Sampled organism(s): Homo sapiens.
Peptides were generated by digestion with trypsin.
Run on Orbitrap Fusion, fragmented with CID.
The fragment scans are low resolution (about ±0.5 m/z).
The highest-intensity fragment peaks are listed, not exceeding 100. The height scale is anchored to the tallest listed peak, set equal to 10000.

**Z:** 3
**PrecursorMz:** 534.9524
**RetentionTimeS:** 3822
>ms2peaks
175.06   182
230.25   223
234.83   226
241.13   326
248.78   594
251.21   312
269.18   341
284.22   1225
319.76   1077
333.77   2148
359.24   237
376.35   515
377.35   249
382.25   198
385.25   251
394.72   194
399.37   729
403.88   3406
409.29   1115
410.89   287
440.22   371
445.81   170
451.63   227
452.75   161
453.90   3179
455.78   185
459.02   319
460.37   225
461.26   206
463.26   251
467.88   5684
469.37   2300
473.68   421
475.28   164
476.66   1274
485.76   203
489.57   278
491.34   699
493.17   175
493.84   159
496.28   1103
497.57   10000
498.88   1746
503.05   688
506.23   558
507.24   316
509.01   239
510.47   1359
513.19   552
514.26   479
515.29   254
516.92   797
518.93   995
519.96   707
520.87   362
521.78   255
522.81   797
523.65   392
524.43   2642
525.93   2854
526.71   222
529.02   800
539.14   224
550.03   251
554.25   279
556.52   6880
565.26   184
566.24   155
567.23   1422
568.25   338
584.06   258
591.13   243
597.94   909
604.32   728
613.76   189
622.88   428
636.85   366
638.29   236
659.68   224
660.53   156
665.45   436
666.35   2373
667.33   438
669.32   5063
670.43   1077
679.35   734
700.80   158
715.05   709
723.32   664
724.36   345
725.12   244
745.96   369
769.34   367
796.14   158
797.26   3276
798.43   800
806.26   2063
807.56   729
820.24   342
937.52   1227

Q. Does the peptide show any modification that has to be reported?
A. Yes, it carries a TMT 6/10/11-plex tag on the N-terminus.

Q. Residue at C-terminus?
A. R (arginine).

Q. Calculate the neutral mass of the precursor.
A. It is 1601.835 Da, since (m/z − 1.00728) × 3 gives that value.

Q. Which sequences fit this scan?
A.
  [TMT6plex]-EHAVMHLFYAR	0.99

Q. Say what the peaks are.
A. y4 = 556.52 | b6++ = 467.88 | y5 = 669.32 | y6++ = 403.88 | b5 = 797.26 | b7++ = 524.43 | b4 = 666.35 | y7++ = 469.37 | b4++ = 333.77 | y6 = 806.26 | b3 = 567.23 | y7 = 937.52 | b3++ = 284.22 | y3 = 409.29 | b2 = 496.28 | y5 isotope = 670.43 | y8++ = 518.93 | b8++ = 597.94 | b5 isotope = 798.43 | b4 isotope = 667.33 | b3 isotope = 568.25 | b1 = 359.24

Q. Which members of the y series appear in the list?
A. y3, y4, y5, y6, y7 and y8.

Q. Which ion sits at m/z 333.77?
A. Assignment for m/z 333.77: b4++, i.e. the first 4 residues (EHAV), charge 2+.

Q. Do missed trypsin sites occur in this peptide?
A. Missed cleavages: none.